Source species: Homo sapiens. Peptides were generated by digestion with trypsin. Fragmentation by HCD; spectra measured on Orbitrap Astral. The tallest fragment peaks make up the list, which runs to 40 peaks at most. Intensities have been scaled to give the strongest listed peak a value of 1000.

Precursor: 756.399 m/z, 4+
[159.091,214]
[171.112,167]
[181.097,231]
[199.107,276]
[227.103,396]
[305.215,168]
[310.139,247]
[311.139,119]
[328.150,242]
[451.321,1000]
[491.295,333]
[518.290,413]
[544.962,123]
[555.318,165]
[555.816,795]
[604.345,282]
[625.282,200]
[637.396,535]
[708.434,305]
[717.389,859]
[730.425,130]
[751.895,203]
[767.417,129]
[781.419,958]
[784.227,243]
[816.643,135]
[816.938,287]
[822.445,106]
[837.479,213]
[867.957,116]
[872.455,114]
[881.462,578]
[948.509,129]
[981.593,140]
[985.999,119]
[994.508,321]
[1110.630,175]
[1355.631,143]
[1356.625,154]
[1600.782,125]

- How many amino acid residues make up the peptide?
  Residues: 18.

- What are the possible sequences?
  * (+304.21)-K(+304.21)EDEPPEQAEPEPTEAWK(+304.21) (99%)

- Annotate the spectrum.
  451.321 is y1 +K(+304.21), 637.396 is y2 +W, 708.434 is y3 +A, 837.479 is y4 +E, 518.290 is y6^2 +PT, 981.593 is b3 +(+304.21)-K(+304.21)ED, 491.295 is b3^2, 1110.630 is b4 +E, 555.816 is b4^2, 604.345 is b5^2 +P, 717.389 is b7^2 +PE, 781.419 is b8^2 +Q, 816.938 is b9^2 +A, 881.462 is b10^2 +E, 994.508 is b12^2 +PE, 872.455 is b10-H2O^2, 985.999 is b12-NH3^2, 751.895 is prec-H2O^4, 171.112 is int. PT-CO, 181.097 is int. PT-H2O, 199.107 is int. PT, 227.103 is int. EP, 310.139 is int. EPT-H2O, 328.150 is int. EPT, 625.282 is int. PEPTEA, 159.091 is imm. W, 305.215 is whole tag